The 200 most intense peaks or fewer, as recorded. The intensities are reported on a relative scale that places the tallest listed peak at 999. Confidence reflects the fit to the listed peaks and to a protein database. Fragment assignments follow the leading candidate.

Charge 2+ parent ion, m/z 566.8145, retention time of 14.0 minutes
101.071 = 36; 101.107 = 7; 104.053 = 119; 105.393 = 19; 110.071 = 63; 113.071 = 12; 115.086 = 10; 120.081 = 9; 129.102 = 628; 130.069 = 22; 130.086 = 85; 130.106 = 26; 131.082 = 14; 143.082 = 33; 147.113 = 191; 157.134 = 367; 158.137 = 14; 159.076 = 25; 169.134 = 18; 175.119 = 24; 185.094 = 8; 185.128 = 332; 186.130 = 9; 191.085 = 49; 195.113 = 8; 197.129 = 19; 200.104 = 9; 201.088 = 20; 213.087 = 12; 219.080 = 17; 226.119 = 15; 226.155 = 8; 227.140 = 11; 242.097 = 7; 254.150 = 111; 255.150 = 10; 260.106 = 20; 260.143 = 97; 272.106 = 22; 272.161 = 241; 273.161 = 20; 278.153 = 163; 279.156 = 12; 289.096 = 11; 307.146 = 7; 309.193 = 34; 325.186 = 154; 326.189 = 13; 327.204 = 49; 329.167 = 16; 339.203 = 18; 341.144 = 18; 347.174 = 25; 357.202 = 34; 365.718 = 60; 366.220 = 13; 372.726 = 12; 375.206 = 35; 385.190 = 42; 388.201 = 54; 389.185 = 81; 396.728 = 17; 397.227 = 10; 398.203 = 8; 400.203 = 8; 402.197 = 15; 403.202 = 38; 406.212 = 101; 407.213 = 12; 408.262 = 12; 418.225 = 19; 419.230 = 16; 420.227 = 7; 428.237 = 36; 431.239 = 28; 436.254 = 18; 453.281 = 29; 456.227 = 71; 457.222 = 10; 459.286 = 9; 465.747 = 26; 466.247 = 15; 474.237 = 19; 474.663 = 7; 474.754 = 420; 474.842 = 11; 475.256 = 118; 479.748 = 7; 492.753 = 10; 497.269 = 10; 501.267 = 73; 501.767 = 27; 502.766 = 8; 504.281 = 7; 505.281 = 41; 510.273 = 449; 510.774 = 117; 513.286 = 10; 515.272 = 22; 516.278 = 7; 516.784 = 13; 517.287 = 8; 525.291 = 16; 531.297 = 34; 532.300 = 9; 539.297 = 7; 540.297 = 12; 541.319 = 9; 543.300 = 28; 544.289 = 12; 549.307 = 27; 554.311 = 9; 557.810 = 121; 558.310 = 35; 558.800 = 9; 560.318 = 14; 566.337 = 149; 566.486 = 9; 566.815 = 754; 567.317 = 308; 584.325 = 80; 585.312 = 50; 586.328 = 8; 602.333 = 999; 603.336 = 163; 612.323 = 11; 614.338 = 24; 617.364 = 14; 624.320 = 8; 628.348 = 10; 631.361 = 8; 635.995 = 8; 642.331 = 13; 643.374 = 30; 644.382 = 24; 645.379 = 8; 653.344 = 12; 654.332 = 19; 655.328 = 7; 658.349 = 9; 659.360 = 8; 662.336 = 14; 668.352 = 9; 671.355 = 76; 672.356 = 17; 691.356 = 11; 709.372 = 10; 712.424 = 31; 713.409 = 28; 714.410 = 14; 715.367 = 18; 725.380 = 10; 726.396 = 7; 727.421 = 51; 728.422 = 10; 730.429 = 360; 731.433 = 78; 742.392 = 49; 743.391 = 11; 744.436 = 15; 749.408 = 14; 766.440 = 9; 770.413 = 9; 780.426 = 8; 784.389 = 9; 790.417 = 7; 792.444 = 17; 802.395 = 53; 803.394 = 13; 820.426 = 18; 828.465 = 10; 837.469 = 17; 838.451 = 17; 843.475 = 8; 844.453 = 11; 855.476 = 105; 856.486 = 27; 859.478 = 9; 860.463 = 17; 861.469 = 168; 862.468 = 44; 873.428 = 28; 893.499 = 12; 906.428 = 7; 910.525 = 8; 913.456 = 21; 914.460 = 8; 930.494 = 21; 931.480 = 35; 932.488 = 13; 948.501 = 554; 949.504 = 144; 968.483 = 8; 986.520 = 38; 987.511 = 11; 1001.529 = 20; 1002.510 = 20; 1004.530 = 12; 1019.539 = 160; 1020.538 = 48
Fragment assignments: 147.113 -> y1 +K, 278.153 -> y2 +M, 406.212 -> y3 +Q, 505.281 -> y4 +V, 602.333 -> y5 +P, 730.429 -> y6 +K, 365.718 -> y6++, 861.469 -> y7 +M, 431.239 -> y7++, 948.501 -> y8 +S, 474.754 -> y8++, 1019.539 -> y9 +A, 510.273 -> y9++, 185.128 -> b2 +LA, 272.161 -> b3 +S, 403.202 -> b4 +M, 531.297 -> b5 +K, 628.348 -> b6 +P, 727.421 -> b7 +V, 855.476 -> b8 +Q, 428.237 -> b8++, 986.520 -> b9 +M, 129.102 -> y1-H2O, 130.086 -> y1-NH3, 260.143 -> y2-H2O, 388.201 -> y3-H2O, 389.185 -> y3-NH3, 585.312 -> y5-NH3, 357.202 -> y6-NH3++, 930.494 -> y8-H2O, 931.480 -> y8-NH3, 465.747 -> y8-H2O++, 1001.529 -> y9-H2O, 1002.510 -> y9-NH3, 501.267 -> y9-H2O++, 254.150 -> b3-H2O, 385.190 -> b4-H2O, 513.286 -> b5-H2O, 837.469 -> b8-H2O, 838.451 -> b8-NH3, 157.134 -> a2, 375.206 -> a4, 557.810 -> p-H2O++, 566.815 -> p++, 131.082 -> int(AS-CO), 159.076 -> int(AS), 169.134 -> int(PV-CO), 191.085 -> int(SM-CO), 197.129 -> int(PV), 219.080 -> int(SM), 226.155 -> int(KP), 260.106 -> int(QM), 325.186 -> int(PVQ), 329.167 -> int(SMK-H2O), 347.174 -> int(SMK), 453.281 -> int(KPVQ), 456.227 -> int(PVQM), 101.071 -> Q immonium, 101.107 -> K immonium, 104.053 -> M immonium, 130.106 -> y1-H2O isotope, 158.137 -> a2 isotope, 186.130 -> b2 isotope, 273.161 -> b3 isotope, 279.156 -> y2 isotope, 326.189 -> int(PVQ) isotope, 366.220 -> y6++ isotope, 407.213 -> y3 isotope, 466.247 -> y8-H2O++ isotope, 475.256 -> y8++ isotope, 501.767 -> y9-H2O++ isotope, 510.774 -> y9++ isotope, 532.300 -> b5 isotope, 558.310 -> p-H2O++ isotope, 567.317 -> p++ isotope, 603.336 -> y5 isotope, 728.422 -> b7 isotope, 731.433 -> y6 isotope, 856.486 -> b8 isotope, 862.468 -> y7 isotope, 932.488 -> y8-NH3 isotope, 949.504 -> y8 isotope, 1020.538 -> y9 isotope
Rank 1: LASMKPVQMK [confident, 99%]
Mods: none
Elemental formula: C49H89N13O13S2
Calculated monoisotopic mass: 1131.6144 Da
Bonds covered: 9 of 9
Protein: Enterotoxin (Amuc_0216, B2UMB0)
Residues: 156-165
Neutral mass: 1131.614 Da

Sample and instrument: The biological material was derived from Akkermansia muciniphila ATCC BAA-835. Sample conditions: strain: MucT (ATCC BAA-835); material: cells; medium: basal medium; treatment: vehicle control; time: 21 h. Proteins were cut into peptides with trypsin. Data were collected with HCD fragmentation on Orbitrap Exploris 480.